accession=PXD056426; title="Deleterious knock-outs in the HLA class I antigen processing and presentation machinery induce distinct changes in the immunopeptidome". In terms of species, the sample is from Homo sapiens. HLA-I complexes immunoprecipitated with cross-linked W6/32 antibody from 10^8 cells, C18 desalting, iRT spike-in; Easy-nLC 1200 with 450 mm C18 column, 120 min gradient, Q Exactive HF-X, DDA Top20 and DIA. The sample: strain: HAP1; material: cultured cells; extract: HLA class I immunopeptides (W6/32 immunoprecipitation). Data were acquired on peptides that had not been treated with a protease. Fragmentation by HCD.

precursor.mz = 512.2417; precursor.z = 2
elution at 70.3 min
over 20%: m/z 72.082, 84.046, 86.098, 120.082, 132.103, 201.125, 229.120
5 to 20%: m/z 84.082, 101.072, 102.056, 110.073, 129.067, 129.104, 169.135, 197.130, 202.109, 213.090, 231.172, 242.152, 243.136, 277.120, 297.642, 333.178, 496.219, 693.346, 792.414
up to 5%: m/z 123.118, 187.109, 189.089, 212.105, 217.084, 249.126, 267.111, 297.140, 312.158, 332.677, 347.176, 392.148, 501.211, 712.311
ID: VEFEDGSQL [likely]; VEFEDGSQI [unlikely]
Mass alone cannot separate the I and L versions.
Fragment matches (top candidate): {"imm V": 72.08, "imm E-H2O": 84.05, "imm L/I": 86.10, "imm Q": 101.07, "imm E": 102.06, "imm F": 120.08, "y1": 132.10, "a2": 201.13, "b2": 229.12, "y2-H2O": 242.15, "y2-NH3": 243.14, "int(EF-CO)": 249.13, "int(EF)": 277.12, "int(FED)": 392.15, "y5-H2O": 501.21}